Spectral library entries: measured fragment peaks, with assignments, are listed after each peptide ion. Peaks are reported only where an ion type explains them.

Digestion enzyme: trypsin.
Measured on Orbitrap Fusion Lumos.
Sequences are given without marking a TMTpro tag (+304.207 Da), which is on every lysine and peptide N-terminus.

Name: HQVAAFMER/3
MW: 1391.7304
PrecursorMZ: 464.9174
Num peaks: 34
110.07 71 imm. H
120.08 70 imm. F
175.12 192 y(1)+
221.64 134 b(1)++
285.67 681 b(2)++
287.13 72 y(2)-NH3+
290.15 71 internal-AAF
304.16 52 y(2)+
305.21 73 tag ion
335.20 149 b(3)++
362.21 31 b(4)-NH3++
370.72 74 b(4)++
397.73 25 b(5)-NH3++
406.24 38 b(5)++
414.28 261 a(1)+
418.18 93 y(3)-NH3+
435.20 108 y(3)+
442.27 999 b(1)+
459.24 52 parent-NH3+++
467.23 29 y(8)-H2O++
542.34 34 a(2)+
565.24 39 y(4)-NH3+
570.33 147 b(2)+
582.27 224 y(4)+
636.28 15 y(5)-NH3+
653.31 373 y(5)+
706.34 11 y(6)-H2O+
707.32 25 y(6)-NH3+
724.34 818 y(6)+
806.39 13 y(7)-NH3+
823.41 258 y(7)+
933.46 13 y(8)-H2O+
934.45 76 y(8)-NH3+
951.47 67 y(8)+
Certainty: secure, 99%

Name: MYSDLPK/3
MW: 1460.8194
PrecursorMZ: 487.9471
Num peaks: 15
136.08 112 imm. Y
203.07 23 internal-SD
274.69 569 y(2)++
305.21 84 tag ion
408.26 69 a(1)+
436.25 387 b(1)+
451.32 616 y(1)+
548.37 888 y(2)+
571.32 30 a(2)+
599.32 139 b(2)+
686.35 82 b(3)+
783.36 25 b(4)-H2O+
801.38 999 b(4)+
886.46 21 a(5)+
914.46 34 b(5)+
Certainty: secure, 99%